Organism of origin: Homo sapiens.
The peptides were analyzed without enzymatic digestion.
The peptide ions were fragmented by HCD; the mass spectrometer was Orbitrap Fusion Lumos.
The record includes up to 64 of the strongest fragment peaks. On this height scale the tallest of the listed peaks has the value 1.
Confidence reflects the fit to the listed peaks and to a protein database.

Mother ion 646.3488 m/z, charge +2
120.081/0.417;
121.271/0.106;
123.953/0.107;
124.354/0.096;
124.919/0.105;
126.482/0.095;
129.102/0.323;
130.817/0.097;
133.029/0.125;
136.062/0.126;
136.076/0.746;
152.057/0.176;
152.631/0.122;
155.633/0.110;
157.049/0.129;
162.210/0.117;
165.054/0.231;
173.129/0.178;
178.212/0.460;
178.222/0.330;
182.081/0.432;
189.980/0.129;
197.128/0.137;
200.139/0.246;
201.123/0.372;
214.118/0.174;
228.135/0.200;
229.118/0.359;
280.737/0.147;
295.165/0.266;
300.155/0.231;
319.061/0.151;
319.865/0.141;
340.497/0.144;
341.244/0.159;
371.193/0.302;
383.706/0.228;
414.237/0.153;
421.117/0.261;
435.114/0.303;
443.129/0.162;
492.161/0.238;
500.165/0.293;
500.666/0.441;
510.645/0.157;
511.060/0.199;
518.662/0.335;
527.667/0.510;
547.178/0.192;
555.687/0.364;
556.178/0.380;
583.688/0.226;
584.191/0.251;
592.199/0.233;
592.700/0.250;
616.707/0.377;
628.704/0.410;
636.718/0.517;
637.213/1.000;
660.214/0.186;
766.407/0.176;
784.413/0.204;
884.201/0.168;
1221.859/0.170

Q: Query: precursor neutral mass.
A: Evaluating 2 × (m/z − 1.00728) gives 1290.683 Da.

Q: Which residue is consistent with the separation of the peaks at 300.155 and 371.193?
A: The separation is 71.038, consistent with alanine (A) at residue mass 71.037.

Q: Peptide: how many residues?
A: 12 amino acid residues.

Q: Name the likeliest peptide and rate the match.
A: VEAAVNSLVNLY
Chance of being right: 0.99
Alternative assignments: none close

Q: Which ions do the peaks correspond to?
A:
182.081,y1
295.165,y2
229.118,b2
300.155,b3
371.193,b4
784.413,b8
766.407,b8-H2O
201.123,a2
136.076,Y immonium

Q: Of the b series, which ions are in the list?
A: b2, b3, b4 and b8.